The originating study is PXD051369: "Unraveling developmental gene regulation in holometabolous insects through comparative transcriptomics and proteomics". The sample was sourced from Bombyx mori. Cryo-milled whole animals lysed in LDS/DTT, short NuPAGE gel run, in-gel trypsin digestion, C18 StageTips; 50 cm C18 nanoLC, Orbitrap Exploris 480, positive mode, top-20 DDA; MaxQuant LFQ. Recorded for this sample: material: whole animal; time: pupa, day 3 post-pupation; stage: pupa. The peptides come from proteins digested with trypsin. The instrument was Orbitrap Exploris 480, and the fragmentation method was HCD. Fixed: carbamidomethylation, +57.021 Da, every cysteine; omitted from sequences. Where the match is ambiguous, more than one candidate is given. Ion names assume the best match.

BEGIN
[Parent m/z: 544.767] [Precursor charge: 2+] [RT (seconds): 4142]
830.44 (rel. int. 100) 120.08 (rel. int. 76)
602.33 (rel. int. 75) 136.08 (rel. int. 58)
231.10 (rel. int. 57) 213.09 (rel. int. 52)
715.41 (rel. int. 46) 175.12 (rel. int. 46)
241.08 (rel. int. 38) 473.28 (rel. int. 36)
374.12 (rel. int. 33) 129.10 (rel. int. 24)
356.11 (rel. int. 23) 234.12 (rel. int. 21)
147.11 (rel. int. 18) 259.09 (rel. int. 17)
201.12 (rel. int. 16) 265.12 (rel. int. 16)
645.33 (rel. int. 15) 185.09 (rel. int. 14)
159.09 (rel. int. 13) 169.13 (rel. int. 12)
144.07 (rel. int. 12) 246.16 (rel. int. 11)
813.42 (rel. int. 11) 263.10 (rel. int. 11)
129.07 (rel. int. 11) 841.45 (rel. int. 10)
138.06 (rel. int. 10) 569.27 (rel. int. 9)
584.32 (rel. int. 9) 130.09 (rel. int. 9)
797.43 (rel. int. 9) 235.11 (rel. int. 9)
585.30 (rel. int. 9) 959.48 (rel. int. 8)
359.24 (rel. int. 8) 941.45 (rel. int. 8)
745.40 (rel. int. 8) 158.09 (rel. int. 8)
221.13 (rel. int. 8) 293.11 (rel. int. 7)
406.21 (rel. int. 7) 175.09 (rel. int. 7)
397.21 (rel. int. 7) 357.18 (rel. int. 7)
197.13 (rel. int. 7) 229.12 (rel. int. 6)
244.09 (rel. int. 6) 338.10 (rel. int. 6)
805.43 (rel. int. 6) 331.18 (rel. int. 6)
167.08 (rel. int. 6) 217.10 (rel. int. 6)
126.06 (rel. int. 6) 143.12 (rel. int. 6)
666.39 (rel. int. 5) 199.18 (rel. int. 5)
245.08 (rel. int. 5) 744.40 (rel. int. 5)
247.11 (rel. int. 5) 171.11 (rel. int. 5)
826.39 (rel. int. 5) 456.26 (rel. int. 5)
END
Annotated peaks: y1 (175.12); y2 (246.16); y3 (359.24); y4 (473.28); y5 (602.33); y6 (715.41); y7 (830.44); y8 (959.48); b2 (259.09); b3 (374.12); y1-NH3 (158.09); y4-NH3 (456.26); y5-H2O (584.32); y5-NH3 (585.30); b2-H2O (241.08); b3-H2O (356.11); a2 (231.10); internal EN (244.09); internal ED (245.08); internal IEN (357.18)
Plausible peptides:
  (+42.01)-SEDIENLAR - 90%
Mods: acetylation on the N-terminus
Chemical formula: C44H73N13O19
Intensity explained: 49%
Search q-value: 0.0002